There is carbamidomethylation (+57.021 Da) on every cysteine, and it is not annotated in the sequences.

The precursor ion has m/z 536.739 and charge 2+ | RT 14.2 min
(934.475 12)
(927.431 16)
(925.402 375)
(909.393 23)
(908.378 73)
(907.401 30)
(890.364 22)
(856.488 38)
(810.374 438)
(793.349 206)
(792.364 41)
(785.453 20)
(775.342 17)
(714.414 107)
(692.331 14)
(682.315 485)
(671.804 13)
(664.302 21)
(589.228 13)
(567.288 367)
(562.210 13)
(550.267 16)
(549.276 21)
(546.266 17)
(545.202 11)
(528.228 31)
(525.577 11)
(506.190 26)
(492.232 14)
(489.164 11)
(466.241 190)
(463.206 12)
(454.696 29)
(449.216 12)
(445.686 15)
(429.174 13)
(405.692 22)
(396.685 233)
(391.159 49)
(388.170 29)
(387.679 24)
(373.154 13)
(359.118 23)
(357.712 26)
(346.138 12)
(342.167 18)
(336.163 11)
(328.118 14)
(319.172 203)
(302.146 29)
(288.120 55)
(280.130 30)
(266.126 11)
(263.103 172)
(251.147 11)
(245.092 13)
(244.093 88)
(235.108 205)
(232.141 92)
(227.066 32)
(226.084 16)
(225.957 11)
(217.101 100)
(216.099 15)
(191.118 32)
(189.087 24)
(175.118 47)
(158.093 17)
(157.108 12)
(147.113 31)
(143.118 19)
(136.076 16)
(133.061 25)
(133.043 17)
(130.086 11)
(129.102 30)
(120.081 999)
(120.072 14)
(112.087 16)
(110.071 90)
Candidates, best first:
1. FDQDTFSGR (99%)
Formula: C46H65N13O17; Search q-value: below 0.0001; Observed mass: 1071.463 Da; Order not fixed by the main ion series: none
Interpreted peaks:
- y1+, 175.118
- y2+, 232.141
- y3+, 319.172
- y4+, 466.241
- y5+, 567.288
- y6+, 682.315
- y7+, 810.374
- y7++, 405.692
- y8+, 925.402
- y8++, 463.206
- b2+, 263.103
- b3+, 391.159
- b4+, 506.190
- y1-H2O+, 157.108
- y1-NH3+, 158.093
- y3-NH3+, 302.146
- y4-NH3+, 449.216
- y5-H2O+, 549.276
- y5-NH3+, 550.267
- y6-H2O+, 664.302
- y7-H2O+, 792.364
- y7-NH3+, 793.349
- y7-H2O++, 396.685
- y8-NH3+, 908.378
- y8-NH3++, 454.696
- b2-H2O+, 245.092
- b3-H2O+, 373.154
- b4-NH3+, 489.164
- b5-H2O+, 589.228
- a2+, 235.108
- precursor-NH3++, 528.228
- int DQ-CO, 216.099
- int DQ, 244.093
- int DQD, 359.118
- immonium R-NH3, 112.087
- immonium F, 120.081

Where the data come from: The sample was taken from Scophthalmus maximus. Sample details: material: liver lipid droplets; time: 48 hours post-injection; treatment: PBS injection (control). The proteins had been digested by trypsin. Data were collected with HCD fragmentation on Q Exactive HF.